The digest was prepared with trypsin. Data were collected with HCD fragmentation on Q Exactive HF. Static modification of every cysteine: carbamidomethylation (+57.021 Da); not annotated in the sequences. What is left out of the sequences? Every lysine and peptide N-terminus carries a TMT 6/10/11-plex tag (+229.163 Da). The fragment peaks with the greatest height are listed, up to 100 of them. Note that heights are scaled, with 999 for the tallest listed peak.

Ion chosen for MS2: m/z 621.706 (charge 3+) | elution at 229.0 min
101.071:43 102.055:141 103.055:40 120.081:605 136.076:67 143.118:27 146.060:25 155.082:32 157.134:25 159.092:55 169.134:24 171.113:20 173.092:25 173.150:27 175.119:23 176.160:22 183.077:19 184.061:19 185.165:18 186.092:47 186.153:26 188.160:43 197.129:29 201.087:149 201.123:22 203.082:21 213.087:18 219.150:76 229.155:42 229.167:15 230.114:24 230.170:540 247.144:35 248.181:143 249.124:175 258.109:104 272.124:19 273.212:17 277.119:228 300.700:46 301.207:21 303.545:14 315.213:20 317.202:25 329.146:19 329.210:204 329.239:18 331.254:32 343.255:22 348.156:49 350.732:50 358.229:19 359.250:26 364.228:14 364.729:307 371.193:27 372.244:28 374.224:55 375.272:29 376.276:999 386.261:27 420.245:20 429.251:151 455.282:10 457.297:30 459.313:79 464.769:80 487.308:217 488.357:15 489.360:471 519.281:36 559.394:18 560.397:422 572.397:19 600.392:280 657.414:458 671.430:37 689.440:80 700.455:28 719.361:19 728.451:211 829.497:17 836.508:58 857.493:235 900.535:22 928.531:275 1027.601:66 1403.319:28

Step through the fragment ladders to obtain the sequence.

At charge 3+, a precursor m/z of 621.706 gives a neutral mass of 1862.096 Da.

Starting from water plus a proton (19.018), the y series reads from the C-terminus:
y1 376.276: +357.258 = K(+229.16)
y2 489.360: +113.084 = L/I
y3 560.397: +71.037 = A
y4 689.440: +129.043 = E
y5 836.508: +147.068 = F
Gap from the last y ion to MH+: 1026.60 = a stretch that the mass alone does not identify

For the b series, read from the N-terminus and start from a proton (1.007):
b1 317.202: +316.195 = S with the terminal +229.16
b2 374.224: +57.022 = G
b3 487.308: +113.084 = L/I
b4 600.392: +113.084 = L/I
b5 657.414: +57.022 = G
b6 728.451: +71.037 = A
b7 857.493: +129.042 = E
b8 928.531: +71.038 = A
b9 1027.601: +99.070 = V

Matched peptide: SGLLGAEAVFEALK. Calculated mass: 1862.092 Da. Caveat: nothing in these steps tells L from I.

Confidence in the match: 99%
Identified fragments: 376.276 (y1); 489.360 (y2); 560.397 (y3); 689.440 (y4); 836.508 (y5); 317.202 (b1); 374.224 (b2); 487.308 (b3); 600.392 (b4); 657.414 (b5); 728.451 (b6); 857.493 (b7); 928.531 (b8); 1027.601 (b9); 359.250 (y1-NH3); 671.430 (y4-H2O); 459.313 (a3); 572.397 (a4); 700.455 (a6); 829.497 (a7); 900.535 (a8); 143.118 (internal-GL-CO); 171.113 (internal-GL); 173.092 (internal-AE-CO); 183.077 (internal-AE-H2O); 201.087 (internal-AE); 219.150 (internal-VF-CO); 247.144 (internal-VF); 249.124 (internal-FE-CO); 258.109 (internal-GAE); 272.124 (internal-AEA); 277.119 (internal-FE); 329.146 (internal-GAEA); 348.156 (internal-FEA); 371.193 (internal-LGAE); 102.055 (Imm-E); 120.081 (Imm-F); 230.170 (tag ion)